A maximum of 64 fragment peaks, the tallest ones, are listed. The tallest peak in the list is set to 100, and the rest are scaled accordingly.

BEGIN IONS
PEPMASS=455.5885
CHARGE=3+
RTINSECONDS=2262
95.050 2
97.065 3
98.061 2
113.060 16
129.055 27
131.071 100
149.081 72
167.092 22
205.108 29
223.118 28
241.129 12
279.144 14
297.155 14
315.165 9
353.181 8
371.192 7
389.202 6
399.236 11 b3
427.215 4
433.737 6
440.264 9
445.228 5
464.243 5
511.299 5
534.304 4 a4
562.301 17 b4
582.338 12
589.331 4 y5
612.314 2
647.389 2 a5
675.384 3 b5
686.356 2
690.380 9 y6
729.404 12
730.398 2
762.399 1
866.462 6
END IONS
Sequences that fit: {"RLEYITSNLQK": "highly likely, 90%"}
Precursor mass error: -1.7 ppm
Intensity explained: 10%
Backbone bonds with an ion: 4 of 10
Species: Plasmodium falciparum

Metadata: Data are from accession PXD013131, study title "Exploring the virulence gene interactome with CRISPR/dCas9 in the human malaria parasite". organism=Plasmodium falciparum 3D7. Conditions of this sample: strain: 3D7. Digestion of the proteins employed trypsin. Spectra from Q Exactive HF-X, fragmentation method HCD.